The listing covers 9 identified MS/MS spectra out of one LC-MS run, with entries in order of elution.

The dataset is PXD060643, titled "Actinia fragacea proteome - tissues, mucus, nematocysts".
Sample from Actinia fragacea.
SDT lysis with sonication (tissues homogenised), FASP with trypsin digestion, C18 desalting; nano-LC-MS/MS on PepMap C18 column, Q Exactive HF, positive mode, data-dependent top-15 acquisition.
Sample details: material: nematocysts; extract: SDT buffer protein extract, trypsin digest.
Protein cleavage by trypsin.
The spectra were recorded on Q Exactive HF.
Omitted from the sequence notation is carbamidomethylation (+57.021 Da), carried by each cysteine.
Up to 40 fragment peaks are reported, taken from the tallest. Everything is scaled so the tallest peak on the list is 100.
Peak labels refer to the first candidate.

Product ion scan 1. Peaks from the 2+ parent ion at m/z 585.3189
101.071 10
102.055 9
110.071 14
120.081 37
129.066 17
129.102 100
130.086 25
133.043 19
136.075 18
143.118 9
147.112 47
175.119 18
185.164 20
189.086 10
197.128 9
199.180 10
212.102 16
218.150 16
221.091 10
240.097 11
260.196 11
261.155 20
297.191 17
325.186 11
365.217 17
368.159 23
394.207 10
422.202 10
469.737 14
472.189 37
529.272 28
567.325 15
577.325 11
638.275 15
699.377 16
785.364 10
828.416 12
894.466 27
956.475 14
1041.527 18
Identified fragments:
147.11,y1
260.20,y2
894.47,y8
1041.53,y9
129.10,y1-H2O
130.09,y1-NH3
120.08,imm F
Match: KFNGTFNTLK (strong)
Theoretical neutral mass: 1168.6241 Da
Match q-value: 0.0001
Residues the ladder does not order: N3-T8

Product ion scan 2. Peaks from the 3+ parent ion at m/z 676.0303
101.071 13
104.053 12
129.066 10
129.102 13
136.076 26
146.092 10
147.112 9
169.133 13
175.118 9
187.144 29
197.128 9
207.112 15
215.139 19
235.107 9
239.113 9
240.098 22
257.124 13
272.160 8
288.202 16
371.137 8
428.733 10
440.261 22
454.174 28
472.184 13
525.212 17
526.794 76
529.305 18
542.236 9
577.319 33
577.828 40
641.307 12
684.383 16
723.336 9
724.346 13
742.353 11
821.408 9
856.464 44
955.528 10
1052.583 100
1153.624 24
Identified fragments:
175.12,y1
440.26,y4
856.46,y9
428.73,y9++
955.53,y10
1052.58,y11
526.79,y11++
1153.62,y12
577.32,y12++
684.38,y14++
257.12,b2
239.11,b2-H2O
240.10,b2-NH3
371.14,b3-NH3
472.18,b4-NH3
542.24,b5-H2O
641.31,b6-H2O
742.35,b7-H2O
101.07,a1
169.13,internal-PV-CO
187.14,internal-TI-CO
197.13,internal-PV
215.14,internal-TI
272.16,internal-TAV
104.05,imm M
Match: QQMTAVTITPVGSSGKPAPR (strong)
Theoretical neutral mass: 2025.0677 Da
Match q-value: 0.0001
Residues the ladder does not order: M3-V6, T7-I8, G12-K16, P17-P19

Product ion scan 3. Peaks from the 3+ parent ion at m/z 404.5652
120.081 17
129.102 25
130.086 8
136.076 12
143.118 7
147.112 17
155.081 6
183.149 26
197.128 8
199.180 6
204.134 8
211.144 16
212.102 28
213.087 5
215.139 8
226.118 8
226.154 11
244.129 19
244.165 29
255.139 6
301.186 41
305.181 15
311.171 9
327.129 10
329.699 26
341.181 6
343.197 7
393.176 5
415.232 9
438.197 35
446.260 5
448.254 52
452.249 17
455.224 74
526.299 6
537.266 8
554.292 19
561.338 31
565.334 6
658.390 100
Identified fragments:
147.11,y1
244.17,y2
301.19,y3
448.25,y4
561.34,y5
658.39,y6
329.70,y6++
244.13,b2
341.18,b3
455.22,b4
554.29,b5
129.10,y1-H2O
130.09,y1-NH3
226.15,y2-H2O
226.12,b2-H2O
438.20,b4-NH3
537.27,b5-NH3
526.30,a5
155.08,internal-GP
183.15,internal-PL-CO
197.13,internal-VP
211.14,internal-PL
212.10,internal-PN
213.09,internal-DP
311.17,internal-PNV
327.13,internal-DPN
415.23,internal-PLFG
120.08,imm F
Match: KDPNVPLFGPK (very strong)
Theoretical neutral mass: 1210.6710 Da
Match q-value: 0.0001
Residues the ladder does not order: K1-D2

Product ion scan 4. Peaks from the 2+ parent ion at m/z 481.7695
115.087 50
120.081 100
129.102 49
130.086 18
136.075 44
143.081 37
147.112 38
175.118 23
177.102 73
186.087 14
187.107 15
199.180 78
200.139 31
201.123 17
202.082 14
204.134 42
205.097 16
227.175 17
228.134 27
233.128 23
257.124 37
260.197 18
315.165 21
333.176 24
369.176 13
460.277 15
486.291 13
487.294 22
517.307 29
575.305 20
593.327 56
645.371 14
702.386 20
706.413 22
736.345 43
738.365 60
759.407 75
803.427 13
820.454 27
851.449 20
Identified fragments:
147.11,y1
204.13,y2
333.18,y3
593.33,y5
706.41,y6
820.45,y7
143.08,b2
257.12,b3
759.41,b7
129.10,y1-H2O
130.09,y1-NH3
187.11,y2-NH3
315.17,y3-H2O
803.43,y7-NH3
115.09,a2
186.09,internal-AN
199.18,internal-LL-CO
200.14,internal-NL-CO
227.18,internal-LL
228.13,internal-NL
120.08,imm F
Match: AANLLFEGK (very strong)
Theoretical neutral mass: 961.5233 Da
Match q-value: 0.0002
Residues the ladder does not order: L5-F6

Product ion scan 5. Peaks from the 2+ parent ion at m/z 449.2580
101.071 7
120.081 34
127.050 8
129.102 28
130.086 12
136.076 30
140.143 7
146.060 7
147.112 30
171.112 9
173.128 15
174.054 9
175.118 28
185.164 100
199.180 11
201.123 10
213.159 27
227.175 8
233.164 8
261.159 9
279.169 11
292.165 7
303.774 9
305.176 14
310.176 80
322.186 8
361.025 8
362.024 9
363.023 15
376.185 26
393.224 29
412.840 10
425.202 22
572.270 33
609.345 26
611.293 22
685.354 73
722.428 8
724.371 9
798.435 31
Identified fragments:
147.11,y1
310.18,y2
425.20,y3
572.27,y4
685.35,y5
798.44,y6
213.16,b2
129.10,y1-H2O
130.09,y1-NH3
292.17,y2-H2O
185.16,a2
199.18,internal-LL-CO
227.18,internal-LL
233.16,internal-LF-CO
261.16,internal-LF
376.19,internal-LFD
120.08,imm F
136.08,imm Y
Match: VLLFDYK (very strong)
Theoretical neutral mass: 896.5008 Da
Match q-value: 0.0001
Residues the ladder does not order: none

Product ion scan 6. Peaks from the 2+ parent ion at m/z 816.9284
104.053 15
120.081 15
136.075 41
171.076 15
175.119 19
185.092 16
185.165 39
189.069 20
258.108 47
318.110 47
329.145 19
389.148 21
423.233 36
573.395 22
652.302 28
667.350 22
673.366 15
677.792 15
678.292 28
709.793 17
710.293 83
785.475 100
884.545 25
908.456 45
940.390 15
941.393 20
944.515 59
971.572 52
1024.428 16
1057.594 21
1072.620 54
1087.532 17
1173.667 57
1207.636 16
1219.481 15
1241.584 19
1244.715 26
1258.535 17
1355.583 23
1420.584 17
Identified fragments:
573.40,y5
785.48,y7
884.55,y8
971.57,y9
1072.62,y10
1173.67,y11
1244.72,y12
189.07,b2
318.11,b3
389.15,b4
258.11,internal-GEA
329.15,internal-GEAA
104.05,imm M
Match: MGEAATTSVPDLTVIK (very strong)
Theoretical neutral mass: 1631.8440 Da
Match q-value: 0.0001
Residues the ladder does not order: M1-G2, P10-D11, L12-K16

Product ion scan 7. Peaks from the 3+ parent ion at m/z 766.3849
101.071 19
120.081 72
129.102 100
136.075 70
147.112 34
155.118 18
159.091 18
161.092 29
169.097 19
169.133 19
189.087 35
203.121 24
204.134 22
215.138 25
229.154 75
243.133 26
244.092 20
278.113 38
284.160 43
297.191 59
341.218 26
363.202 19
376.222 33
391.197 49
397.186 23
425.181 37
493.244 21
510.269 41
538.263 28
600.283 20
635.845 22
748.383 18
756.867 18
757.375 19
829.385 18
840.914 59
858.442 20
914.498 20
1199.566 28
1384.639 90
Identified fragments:
147.11,y1
204.13,y2
829.39,y6
1384.64,y11
756.87,y12++
840.91,y14++
189.09,b2
129.10,y1-H2O
284.16,b3-H2O
161.09,a2
297.19,internal-PAK
120.08,imm F
136.08,imm Y
159.09,imm W
757.38,y12++ isotope
Match: TSLESVPAKPETIDWEFYGK (strong)
Theoretical neutral mass: 2296.1263 Da
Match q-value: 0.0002
Residues the ladder does not order: T1-S2, L3-V6, P7-A8, P10-D14, W15-Y18

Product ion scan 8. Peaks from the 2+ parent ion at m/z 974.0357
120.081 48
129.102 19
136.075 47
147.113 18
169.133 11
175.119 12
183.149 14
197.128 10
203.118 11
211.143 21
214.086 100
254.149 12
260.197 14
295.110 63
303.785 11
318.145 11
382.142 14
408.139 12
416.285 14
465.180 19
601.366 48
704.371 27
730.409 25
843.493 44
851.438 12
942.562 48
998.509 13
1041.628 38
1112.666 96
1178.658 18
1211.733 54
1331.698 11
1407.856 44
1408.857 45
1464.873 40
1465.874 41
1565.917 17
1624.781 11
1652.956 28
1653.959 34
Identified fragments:
147.11,y1
260.20,y2
416.29,y4
601.37,y6
730.41,y7
843.49,y8
942.56,y9
1041.63,y10
1112.67,y11
1211.73,y12
1407.86,y14
1464.87,y15
1565.92,y16
1652.96,y17
295.11,b2
382.14,b3
129.10,y1-H2O
318.15,b3-CH4SO
465.18,b4-H2O
169.13,internal-PV-CO
197.13,internal-PV
254.15,internal-GPV
120.08,imm F
1408.86,y14 isotope
1465.87,y15 isotope
1653.96,y17 isotope
Match: FM(+15.99)STGPVVAVVLEGQGVIK (very strong)
Theoretical neutral mass: 1946.0547 Da
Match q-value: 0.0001
Residues the ladder does not order: F1-M2, P6-V7, G14-Q15, G16-V17

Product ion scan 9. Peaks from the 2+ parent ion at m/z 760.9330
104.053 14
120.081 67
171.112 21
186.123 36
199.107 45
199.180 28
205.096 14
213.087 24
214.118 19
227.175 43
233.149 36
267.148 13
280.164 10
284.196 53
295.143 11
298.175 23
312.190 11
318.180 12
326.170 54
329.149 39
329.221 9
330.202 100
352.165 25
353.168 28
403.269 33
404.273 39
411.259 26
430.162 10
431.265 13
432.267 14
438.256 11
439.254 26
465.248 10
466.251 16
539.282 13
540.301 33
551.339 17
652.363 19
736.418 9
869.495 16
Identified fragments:
233.15,y2
330.20,y3
869.50,y8
214.12,b2
539.28,b5
652.36,b6
312.19,y3-H2O
186.12,a2
280.16,internal-LPS-H2O
298.18,internal-LPS
326.17,internal-PDI
411.26,internal-ILPS
439.25,internal-PDIL
540.30,internal-PSIIE
Match: NVPDILPSIIEPTL (strong)
Theoretical neutral mass: 1519.8498 Da
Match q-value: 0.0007
Residues the ladder does not order: N1-V2, P3-I5, P7-E11, T13-L14